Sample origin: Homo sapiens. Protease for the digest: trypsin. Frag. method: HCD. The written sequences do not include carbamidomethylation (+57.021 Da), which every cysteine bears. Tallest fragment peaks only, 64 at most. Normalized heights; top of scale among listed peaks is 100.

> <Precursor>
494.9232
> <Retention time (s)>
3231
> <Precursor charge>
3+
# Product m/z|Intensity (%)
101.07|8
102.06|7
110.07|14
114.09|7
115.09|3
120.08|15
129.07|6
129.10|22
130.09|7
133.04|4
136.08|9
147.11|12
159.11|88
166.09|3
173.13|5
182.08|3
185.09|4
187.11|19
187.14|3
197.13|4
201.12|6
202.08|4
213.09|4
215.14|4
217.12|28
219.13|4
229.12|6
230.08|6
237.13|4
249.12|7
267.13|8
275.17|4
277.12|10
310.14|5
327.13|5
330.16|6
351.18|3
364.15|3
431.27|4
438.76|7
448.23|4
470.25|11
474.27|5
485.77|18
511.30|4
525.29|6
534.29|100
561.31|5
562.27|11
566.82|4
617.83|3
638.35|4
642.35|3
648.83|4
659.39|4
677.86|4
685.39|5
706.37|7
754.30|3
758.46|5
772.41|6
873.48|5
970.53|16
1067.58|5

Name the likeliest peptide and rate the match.
SVNDPPDVLDRQK (prob. 0.99)

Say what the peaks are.
imm(Q) = 101.07, y1-H2O = 129.10, y1-NH3 = 130.09, y1 = 147.11, a2 = 159.11, int DP-CO = 185.09, b2 = 187.11, int LD-CO = 201.12, int ND-CO = 202.08, int DP = 213.09, int LD = 229.12, int ND = 230.08, y2 = 275.17, int DPP = 310.14, int NDP = 327.13, y3 = 431.27, y8^2 = 485.77, y9-H2O^2 = 525.29, y9^2 = 534.29, y5-NH3 = 642.35, y11^2 = 648.83, y6 = 758.46, y7 = 873.48, y8 = 970.53, y9 = 1067.58

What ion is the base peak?
m/z 534.29 is labelled y9^2, which refers to the last 9 residues (PPDVLDRQK), charge 2+.

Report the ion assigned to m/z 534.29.
Assignment for m/z 534.29: y9^2, i.e. the last 9 residues (PPDVLDRQK), charge 2+.

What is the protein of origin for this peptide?
Interleukin enhancer-binding factor 3 (ILF3, Q12906), residues 190 to 202.